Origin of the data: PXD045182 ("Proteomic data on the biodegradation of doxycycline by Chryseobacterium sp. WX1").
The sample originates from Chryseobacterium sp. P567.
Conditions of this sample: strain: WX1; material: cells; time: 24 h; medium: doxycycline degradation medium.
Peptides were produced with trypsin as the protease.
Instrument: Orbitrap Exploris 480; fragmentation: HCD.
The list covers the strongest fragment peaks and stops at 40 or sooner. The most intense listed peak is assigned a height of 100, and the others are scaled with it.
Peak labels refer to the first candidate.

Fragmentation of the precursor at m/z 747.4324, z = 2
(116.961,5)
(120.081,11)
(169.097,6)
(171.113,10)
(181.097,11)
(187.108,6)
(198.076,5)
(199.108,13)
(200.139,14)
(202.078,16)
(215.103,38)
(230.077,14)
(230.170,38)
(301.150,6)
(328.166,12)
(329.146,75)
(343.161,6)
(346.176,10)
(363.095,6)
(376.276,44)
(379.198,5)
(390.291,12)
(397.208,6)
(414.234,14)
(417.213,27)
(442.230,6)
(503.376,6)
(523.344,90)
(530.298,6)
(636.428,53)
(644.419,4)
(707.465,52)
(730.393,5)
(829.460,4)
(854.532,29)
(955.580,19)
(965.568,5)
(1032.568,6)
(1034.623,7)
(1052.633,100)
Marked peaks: y1 (376.276), y2 (523.344), y3 (636.428), y4 (707.465), y5 (854.532), y6 (955.580), y7 (1052.633), b2 (215.103), b3 (329.146), b4 (442.230), y7-H2O (1034.623), a2 (187.108), a3 (301.150), a4 (414.234), internal PT-CO (171.113), internal PT-H2O (181.097), internal PT (199.108), internal DN (230.077), internal PTF-H2O (328.166), internal DNL (343.161), internal PTF (346.176), internal PTFA (417.213), internal PTFAI (530.298), imm F (120.081), intact tag (230.170)
Possible identities:
  VDNLPTFAIFK[TMT6plex] - 0.99
PTMs: a TMT 6/10/11-plex tag on K11; Formula: C69[13C]4H113N14[15N]O18; Mass error: +0.7 ppm; Explained intensity: 87%; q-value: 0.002; Stretches of unproven order: V1-D2